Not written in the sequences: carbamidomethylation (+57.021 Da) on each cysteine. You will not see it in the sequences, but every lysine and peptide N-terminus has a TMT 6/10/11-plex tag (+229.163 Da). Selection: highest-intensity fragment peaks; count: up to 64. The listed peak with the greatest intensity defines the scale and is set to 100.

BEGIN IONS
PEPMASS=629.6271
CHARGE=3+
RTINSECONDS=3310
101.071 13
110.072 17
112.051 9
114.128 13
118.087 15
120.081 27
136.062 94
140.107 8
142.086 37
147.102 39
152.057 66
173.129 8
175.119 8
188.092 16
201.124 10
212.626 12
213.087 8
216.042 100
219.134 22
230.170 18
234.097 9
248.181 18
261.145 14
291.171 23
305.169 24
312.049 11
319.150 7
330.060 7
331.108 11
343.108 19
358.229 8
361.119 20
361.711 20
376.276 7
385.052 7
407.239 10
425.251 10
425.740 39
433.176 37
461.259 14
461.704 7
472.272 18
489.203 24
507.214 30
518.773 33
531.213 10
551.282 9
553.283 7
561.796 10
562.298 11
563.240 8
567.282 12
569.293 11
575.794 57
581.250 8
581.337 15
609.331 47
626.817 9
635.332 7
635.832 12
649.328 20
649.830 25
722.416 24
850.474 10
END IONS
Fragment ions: y1 (118.09) | y2 (219.13) | b1 (358.23) | b2 (472.27) | b3 (609.33) | b3^2 (305.17) | b4 (722.42) | b4^2 (361.71) | b5 (850.47) | b5^2 (425.74) | b6^2 (461.26) | b7^2 (518.77) | b8^2 (575.79) | b9^2 (649.33) | y2-18 (201.12) | b8-17^2 (567.28) | a3 (581.34) | imm(Q) (101.07) | imm(H) (110.07) | imm(F) (120.08) | imm(Y(ph)) (216.04) | whole tag (230.17) | b9^2 13C (649.83)
Hits: {"QNHLQADNFY(ph)QTV": "98%"}
Modifications: phosphorylation on Y10 | Mass error: +1.7 ppm | Intensity explained: 46% | Bond coverage: 11 of 12 | Neutral mass: 1885.859 Da

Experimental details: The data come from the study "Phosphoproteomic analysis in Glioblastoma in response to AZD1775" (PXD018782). Species sampled: Homo sapiens. Experimental condition: strain: patient-derived xenograft line GBM22; material: glioblastoma xenograft tumour tissue; health: glioblastoma; method: TMT10plex labelling. The protease used was trypsin. Fragment ions were generated by HCD.